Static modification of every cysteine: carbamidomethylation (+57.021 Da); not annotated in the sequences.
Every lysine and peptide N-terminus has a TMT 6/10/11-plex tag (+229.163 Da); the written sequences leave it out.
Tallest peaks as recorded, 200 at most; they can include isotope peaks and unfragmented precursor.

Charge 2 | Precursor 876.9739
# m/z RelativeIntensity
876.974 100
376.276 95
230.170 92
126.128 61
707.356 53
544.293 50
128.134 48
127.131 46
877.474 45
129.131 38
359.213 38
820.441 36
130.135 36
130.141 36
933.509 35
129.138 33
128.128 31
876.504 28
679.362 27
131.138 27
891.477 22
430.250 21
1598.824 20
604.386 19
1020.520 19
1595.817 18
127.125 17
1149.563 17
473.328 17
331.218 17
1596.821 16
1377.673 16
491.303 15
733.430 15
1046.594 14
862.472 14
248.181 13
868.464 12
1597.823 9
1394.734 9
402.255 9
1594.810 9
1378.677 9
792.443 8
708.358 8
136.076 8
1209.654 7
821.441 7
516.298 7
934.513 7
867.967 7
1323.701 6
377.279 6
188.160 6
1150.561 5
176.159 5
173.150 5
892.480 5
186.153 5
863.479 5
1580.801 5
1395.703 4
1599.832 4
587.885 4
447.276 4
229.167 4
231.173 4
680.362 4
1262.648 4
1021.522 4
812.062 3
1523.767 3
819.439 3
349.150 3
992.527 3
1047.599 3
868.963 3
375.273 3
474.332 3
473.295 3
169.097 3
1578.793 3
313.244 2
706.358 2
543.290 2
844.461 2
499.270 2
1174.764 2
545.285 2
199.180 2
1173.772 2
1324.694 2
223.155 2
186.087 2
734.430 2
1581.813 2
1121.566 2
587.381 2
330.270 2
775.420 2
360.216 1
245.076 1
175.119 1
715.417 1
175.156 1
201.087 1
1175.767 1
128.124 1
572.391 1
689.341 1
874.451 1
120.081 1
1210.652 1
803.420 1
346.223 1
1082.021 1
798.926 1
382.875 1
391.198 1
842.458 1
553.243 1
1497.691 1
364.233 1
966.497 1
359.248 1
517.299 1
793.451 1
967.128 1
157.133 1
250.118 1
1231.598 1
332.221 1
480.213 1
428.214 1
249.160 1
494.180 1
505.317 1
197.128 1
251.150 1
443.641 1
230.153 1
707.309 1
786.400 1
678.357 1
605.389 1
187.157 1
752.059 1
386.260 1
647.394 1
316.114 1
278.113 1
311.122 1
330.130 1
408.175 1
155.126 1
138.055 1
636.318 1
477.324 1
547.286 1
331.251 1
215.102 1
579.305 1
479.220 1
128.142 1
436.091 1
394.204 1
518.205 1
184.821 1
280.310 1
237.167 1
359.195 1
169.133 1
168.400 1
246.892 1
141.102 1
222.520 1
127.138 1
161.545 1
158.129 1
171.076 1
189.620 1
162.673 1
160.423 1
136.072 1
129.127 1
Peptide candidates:
* EANYIAEELDK | 99%
Error: -0.8 ppm | Backbone bonds with an ion: 10 of 10 | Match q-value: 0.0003 | Taxon: Homo sapiens | Residues whose order the peaks leave open: none
What each peak is:
- 126.13: reporter
- 127.13: reporter
- 127.13: reporter
- 127.14: reporter
- 128.12: reporter
- 128.13: reporter
- 128.13: reporter
- 128.14: reporter
- 129.13: reporter
- 129.13: reporter
- 129.14: reporter
- 130.14: reporter
- 130.14: reporter
- 131.14: reporter
- 136.08: imm Y
- 186.09: internal-AN
- 201.09: internal-AE
- 230.17: cleaved tag
- 231.17: cleaved tag isotope
- 250.12: internal-NY-CO
- 278.11: internal-NY
- 330.13: internal-AEE
- 331.22: a1
- 332.22: a1 isotope
- 349.15: internal-ANY
- 359.21: b1
- 359.25: y1-NH3
- 360.22: b1 isotope
- 376.28: y1
- 377.28: y1 isotope
- 391.20: internal-NYI
- 402.26: a2
- 430.25: b2
- 473.30: y2-H2O
- 491.30: y2
- 516.30: a3
- 517.30: a3 isotope
- 544.29: b3
- 604.39: y3
- 605.39: y3 isotope
- 679.36: a4
- 680.36: a4 isotope
- 689.34: b4-H2O
- 707.36: b4
- 708.36: b4 isotope
- 715.42: y4-H2O
- 733.43: y4
- 734.43: y4 isotope
- 792.44: a5
- 793.45: a5 isotope
- 803.42: b5-NH3
- 820.44: b5
- 821.44: b5 isotope
- 844.46: y5-H2O
- 862.47: y5
- 863.48: a6
- 867.97: p-H2O++
- 868.46: p-NH3++
- 868.96: p-NH3++ isotope
- 874.45: b6-NH3
- 876.97: p++
- 877.47: p++ isotope
- 891.48: b6
- 892.48: b6 isotope
- 933.51: y6
- 934.51: y6 isotope
- 992.53: a7
- 1020.52: b7
- 1021.52: b7 isotope
- 1046.59: y7
- 1047.60: y7 isotope
- 1121.57: a8
- 1149.56: b8
- 1150.56: b8 isotope
- 1209.65: y8
- 1210.65: y8 isotope
- 1262.65: b9
- 1323.70: y9
- 1324.69: y9 isotope
- 1377.67: b10
- 1378.68: b10 isotope
- 1394.73: y10

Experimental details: In terms of species, the sample is from Homo sapiens. Conditions of this sample: material: lung tissue; clinical group: never-smoker lung adenocarcinoma without EGFR or ALK alteration; extract: tryptic peptides, high-pH reversed-phase fraction, global proteome; fraction: 10. Enzyme: trypsin. Precursors were fragmented using HCD; instrument: Q Exactive.